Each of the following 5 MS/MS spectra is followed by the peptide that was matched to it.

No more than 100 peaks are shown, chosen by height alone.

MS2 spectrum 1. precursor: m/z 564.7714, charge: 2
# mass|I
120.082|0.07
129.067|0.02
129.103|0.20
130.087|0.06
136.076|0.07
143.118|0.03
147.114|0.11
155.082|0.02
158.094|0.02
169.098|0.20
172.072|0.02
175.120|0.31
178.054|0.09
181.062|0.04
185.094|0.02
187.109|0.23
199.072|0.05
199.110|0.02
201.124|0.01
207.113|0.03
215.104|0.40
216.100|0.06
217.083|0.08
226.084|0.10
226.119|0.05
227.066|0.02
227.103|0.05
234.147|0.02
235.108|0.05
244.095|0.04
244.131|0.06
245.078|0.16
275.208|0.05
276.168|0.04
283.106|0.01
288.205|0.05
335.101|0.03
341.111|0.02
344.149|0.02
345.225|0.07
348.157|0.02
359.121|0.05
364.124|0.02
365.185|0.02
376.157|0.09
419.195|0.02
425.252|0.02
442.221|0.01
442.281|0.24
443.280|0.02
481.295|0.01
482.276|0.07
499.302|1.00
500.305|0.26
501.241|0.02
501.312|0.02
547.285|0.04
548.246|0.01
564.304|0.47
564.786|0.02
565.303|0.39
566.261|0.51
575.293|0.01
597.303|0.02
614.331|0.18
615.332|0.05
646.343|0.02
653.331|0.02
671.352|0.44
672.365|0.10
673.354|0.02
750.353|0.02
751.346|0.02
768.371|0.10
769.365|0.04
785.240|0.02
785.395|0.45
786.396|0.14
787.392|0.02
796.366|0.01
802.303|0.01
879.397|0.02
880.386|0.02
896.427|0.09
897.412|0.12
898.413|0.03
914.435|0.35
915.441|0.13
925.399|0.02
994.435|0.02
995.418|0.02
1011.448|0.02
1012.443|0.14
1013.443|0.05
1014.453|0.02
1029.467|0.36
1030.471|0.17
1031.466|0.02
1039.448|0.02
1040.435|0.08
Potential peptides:
* VDENGDGPGLR, 99%
PTMs: none
Precursor error: +6.7 ppm
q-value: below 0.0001
Peak assignments:
155.082	int. GP
158.094	y1-NH3
172.072	int. NG
175.120	y1
187.109	a2
215.104	b2
216.100	int. EN-CO
217.083	int. DE-CO
226.084	int. EN-H2O
227.066	int. DE-H2O
244.095	int. EN
245.078	int. DE
288.205	y2
341.111	int. DEN-H2O
344.149	b3
345.225	y3
359.121	int. DEN
425.252	y4-NH3
442.281	y4
443.280	y4 isotope
482.276	y5-NH3
499.302	y5
500.305	y5 isotope
501.312	y5 2nd isotope
597.303	y6-NH3
614.331	y6
615.332	y6 isotope
671.352	y7
768.371	y8-NH3
785.395	y8
786.396	y8 isotope
896.427	y9-H2O
897.412	y9-NH3
898.413	y9-NH3 isotope
914.435	y9
915.441	y9 isotope
1011.448	y10-H2O
1012.443	y10-NH3
1013.443	y10-NH3 isotope
1014.453	y10-NH3 2nd isotope
1029.467	y10
1030.471	y10 isotope
1031.466	y10 2nd isotope

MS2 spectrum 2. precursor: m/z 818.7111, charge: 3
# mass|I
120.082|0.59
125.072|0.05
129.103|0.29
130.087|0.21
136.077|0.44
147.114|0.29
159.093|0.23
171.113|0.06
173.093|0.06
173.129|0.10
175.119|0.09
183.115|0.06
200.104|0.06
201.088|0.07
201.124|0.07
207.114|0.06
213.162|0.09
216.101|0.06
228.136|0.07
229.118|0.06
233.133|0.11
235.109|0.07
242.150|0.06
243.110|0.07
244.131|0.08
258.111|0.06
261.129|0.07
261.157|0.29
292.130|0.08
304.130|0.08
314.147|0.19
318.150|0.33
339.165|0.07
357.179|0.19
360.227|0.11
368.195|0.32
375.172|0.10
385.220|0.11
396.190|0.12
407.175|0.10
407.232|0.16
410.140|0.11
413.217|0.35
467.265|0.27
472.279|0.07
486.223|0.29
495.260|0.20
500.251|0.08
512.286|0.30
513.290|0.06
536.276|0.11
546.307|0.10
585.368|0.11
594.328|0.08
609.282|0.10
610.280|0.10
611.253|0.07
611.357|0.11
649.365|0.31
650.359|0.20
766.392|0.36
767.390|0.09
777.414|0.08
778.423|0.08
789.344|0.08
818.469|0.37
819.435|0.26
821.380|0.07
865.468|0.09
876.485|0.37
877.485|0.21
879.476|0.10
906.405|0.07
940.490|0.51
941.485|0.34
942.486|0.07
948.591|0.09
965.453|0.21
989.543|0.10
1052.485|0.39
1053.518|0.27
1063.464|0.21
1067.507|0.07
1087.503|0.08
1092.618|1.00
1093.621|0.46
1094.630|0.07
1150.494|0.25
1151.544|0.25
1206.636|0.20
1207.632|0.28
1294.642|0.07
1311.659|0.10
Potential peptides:
* FSSYGSTGSNC(+57.02)VAEQLGYWVNK, 90%
PTMs: carbamidomethylation on C11
Precursor error: +6.4 ppm
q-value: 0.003
Peak assignments:
120.082	Imm-F
129.103	y1-H2O
130.087	y1-NH3
136.077	Imm-Y
147.114	y1
159.093	Imm-W
207.114	a2
235.109	b2
244.131	y2-NH3
261.157	y2
304.130	b3-H2O
360.227	y3
407.175	int. GYW
546.307	y4
611.253	b6-H2O
766.392	y6
767.390	y6 isotope
879.476	y7

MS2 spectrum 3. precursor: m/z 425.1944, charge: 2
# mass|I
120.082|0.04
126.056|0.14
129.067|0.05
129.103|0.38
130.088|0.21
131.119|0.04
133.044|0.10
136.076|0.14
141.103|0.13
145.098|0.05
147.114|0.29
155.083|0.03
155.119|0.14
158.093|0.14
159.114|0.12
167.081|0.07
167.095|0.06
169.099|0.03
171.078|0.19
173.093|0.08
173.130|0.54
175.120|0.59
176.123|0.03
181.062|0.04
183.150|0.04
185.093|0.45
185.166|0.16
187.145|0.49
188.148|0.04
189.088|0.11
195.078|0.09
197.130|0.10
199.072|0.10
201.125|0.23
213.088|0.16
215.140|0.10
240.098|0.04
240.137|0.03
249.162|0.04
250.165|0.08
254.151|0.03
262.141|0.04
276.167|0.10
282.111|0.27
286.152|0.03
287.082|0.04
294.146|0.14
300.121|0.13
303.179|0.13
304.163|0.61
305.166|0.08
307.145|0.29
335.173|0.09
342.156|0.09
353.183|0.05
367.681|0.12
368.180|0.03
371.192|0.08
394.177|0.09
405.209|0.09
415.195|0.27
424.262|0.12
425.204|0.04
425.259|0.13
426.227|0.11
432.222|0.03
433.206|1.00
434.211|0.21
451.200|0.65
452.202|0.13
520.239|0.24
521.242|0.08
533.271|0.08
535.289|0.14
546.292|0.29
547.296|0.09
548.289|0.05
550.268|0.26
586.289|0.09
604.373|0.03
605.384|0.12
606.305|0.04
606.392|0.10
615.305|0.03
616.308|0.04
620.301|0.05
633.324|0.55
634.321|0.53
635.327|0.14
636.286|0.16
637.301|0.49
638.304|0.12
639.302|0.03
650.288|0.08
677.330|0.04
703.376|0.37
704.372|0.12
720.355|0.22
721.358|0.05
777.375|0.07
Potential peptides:
* DPSVGSC(+57.02)K, 99%
PTMs: carbamidomethylation on C7
Precursor error: +5.2 ppm
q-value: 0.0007
Peak assignments:
129.103	y1-H2O
130.088	y1-NH3
133.044	Imm-C(cam)
147.114	y1
185.093	a2
195.078	b2-H2O
213.088	b2
282.111	b3-H2O
300.121	b3
307.145	y2
367.681	y7 2+
368.180	y7 2+ isotope
394.177	y3
451.200	y4
452.202	y4 isotope
550.268	y5
637.301	y6
638.304	y6 isotope
639.302	y6 2nd isotope

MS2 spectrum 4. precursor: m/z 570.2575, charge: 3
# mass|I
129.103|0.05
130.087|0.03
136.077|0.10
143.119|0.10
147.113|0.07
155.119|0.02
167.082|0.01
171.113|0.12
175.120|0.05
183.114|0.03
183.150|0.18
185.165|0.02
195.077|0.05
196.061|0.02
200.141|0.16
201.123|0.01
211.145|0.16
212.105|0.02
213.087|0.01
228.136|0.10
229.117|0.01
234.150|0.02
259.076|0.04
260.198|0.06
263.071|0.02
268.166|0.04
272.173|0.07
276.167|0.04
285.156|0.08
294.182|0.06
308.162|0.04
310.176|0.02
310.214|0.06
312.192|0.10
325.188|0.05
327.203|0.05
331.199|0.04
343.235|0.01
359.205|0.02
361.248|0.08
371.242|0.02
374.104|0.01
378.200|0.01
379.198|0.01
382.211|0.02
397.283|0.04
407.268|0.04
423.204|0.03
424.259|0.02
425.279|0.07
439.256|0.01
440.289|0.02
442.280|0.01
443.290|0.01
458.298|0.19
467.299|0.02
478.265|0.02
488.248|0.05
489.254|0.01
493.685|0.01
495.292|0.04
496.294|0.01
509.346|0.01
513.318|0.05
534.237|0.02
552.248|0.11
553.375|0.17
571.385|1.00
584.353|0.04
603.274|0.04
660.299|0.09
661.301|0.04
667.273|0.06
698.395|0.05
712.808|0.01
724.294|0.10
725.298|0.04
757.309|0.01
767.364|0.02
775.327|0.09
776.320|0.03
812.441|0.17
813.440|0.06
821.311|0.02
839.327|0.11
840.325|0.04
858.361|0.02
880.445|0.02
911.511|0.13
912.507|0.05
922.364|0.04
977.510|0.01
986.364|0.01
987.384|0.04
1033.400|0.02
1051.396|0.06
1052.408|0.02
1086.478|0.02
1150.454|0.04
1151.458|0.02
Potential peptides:
* VANPIVEM(+15.99)DGDEM(+15.99)TR, 99%
PTMs: oxidation on M8 and oxidation on M13
Precursor error: +3.7 ppm
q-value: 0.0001
From protein: Cytosolic isocitrate dehydrogenase [NADP] (CICDH, Q9SRZ6)
Location: 8-22
Peak assignments:
143.119	a2
171.113	b2
175.120	y1
212.105	y3 2+
276.167	y2
285.156	b3
310.214	int. PIV
325.188	int. NPI
359.205	y3-CH4SO
382.211	b4
423.204	y3
424.259	int. NPIV
439.256	int. PIVE
467.299	a5
478.265	b5-NH3
488.248	y4-CH4SO
489.254	y4-CH4SO isotope
493.685	y8 2+
495.292	b5
496.294	b5 isotope
534.237	y4-H2O
552.248	y4
603.274	y5-CH4SO
660.299	y6-CH4SO
661.301	y6-CH4SO isotope
667.273	y5
712.808	y12 2+
724.294	y6
725.298	y6 isotope
775.327	y7-CH4SO
821.311	y7-H2O
839.327	y7
840.325	y7 isotope
922.364	y8-CH4SO
986.364	y8

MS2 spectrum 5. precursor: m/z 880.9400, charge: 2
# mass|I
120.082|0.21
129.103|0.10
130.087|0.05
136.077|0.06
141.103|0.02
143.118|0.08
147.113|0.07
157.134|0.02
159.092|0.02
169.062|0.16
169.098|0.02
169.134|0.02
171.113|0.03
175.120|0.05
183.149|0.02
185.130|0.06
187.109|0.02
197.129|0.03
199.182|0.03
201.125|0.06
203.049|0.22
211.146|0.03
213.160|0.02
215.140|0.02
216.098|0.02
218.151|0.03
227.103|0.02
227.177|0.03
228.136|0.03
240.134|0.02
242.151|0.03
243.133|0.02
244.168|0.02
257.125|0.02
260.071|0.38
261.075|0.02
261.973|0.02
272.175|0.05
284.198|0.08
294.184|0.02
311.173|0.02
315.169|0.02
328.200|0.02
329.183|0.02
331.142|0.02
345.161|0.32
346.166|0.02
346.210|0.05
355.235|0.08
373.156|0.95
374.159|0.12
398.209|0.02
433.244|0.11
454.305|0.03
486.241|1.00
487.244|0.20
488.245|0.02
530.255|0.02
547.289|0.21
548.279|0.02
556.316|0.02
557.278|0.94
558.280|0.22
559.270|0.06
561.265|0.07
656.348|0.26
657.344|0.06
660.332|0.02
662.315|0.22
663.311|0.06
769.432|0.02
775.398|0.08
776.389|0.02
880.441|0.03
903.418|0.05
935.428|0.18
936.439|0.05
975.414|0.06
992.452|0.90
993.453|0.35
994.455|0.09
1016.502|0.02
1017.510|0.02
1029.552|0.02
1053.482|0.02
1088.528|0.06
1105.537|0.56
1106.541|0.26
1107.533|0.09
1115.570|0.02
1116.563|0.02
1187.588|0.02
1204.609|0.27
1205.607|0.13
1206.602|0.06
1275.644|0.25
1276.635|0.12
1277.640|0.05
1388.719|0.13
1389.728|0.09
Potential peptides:
* (+42.01)-C(+57.02)GILAVLGC(+57.02)IDNSQAK, 99%
PTMs: acetylation on the N-terminus, carbamidomethylation on C1 and carbamidomethylation on C9
Precursor error: +3.3 ppm
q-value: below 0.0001
Peak assignments:
129.103	y1-H2O
130.087	y1-NH3
143.118	int. GI-CO
147.113	y1
157.134	int. LA-CO
171.113	int. GI
185.130	int. LA
199.182	int. IL-CO
201.125	y2-NH3
203.049	b1
213.160	int. VL
216.098	int. SQ
218.151	y2
227.177	int. IL
260.071	b2
261.075	b2 isotope
284.198	int. GIL
328.200	y3-H2O
329.183	y3-NH3
345.161	a3
346.166	a3 isotope
346.210	y3
355.235	int. GILA
373.156	b3
374.159	b3 isotope
433.244	y4
486.241	b4
487.244	b4 isotope
488.245	b4 2nd isotope
530.255	y5-NH3
547.289	y5
557.278	b5
558.280	b5 isotope
656.348	b6
662.315	y6
769.432	b7
775.398	y7
935.428	y8
936.439	y8 isotope
992.452	y9
993.453	y9 isotope
994.455	y9 2nd isotope
1105.537	y10
1106.541	y10 isotope
1187.588	y11-NH3
1204.609	y11
1205.607	y11 isotope
1206.602	y11 2nd isotope
1275.644	y12
1388.719	y13
1389.728	y13 isotope

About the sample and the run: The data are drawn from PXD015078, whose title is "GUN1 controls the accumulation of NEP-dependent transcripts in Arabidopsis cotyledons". Sample: Arabidopsis thaliana. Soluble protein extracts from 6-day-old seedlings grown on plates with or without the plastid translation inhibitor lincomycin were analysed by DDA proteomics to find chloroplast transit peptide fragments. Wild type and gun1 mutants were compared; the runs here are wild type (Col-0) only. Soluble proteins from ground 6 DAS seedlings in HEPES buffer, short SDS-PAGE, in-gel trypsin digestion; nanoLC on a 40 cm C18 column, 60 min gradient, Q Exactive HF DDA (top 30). Proteolytic enzyme: trypsin.